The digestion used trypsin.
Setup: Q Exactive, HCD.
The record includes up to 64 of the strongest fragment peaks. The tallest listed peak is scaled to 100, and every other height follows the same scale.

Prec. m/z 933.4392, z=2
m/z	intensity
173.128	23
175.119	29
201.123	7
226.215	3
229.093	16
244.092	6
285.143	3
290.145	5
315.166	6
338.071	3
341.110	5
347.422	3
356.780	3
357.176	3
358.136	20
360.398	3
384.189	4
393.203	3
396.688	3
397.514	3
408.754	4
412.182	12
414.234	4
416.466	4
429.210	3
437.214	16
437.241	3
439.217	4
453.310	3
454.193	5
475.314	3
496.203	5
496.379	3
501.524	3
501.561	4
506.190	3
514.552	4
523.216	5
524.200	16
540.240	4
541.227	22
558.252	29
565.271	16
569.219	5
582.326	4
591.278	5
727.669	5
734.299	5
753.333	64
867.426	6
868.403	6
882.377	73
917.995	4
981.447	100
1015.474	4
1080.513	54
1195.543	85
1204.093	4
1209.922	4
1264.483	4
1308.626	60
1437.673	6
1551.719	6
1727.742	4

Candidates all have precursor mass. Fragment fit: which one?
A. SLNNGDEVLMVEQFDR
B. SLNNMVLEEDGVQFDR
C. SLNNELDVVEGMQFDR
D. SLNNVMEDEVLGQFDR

Option C, SLNNELDVVEGMQFDR. Matched b and y ions stand at 9 for A, 9 for B, 16 for C and 9 for D.

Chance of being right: 99%
Matched peaks: 173.128: a2, 175.119: y1, 201.123: b2, 229.093: int NN, 244.092: int NE, 290.145: y2, 315.166: b3, 357.176: int NEL, 358.136: int NNE, 412.182: b4-NH3, 429.210: b4, 437.214: y3, 540.240: b5-H2O, 541.227: b5-NH3, 558.252: b5, 565.271: y4, 753.333: y6, 867.426: b8-H2O, 868.403: b8-NH3, 882.377: y7, 981.447: y8, 1080.513: y9, 1195.543: y10, 1308.626: y11, 1437.673: y12, 1551.719: y13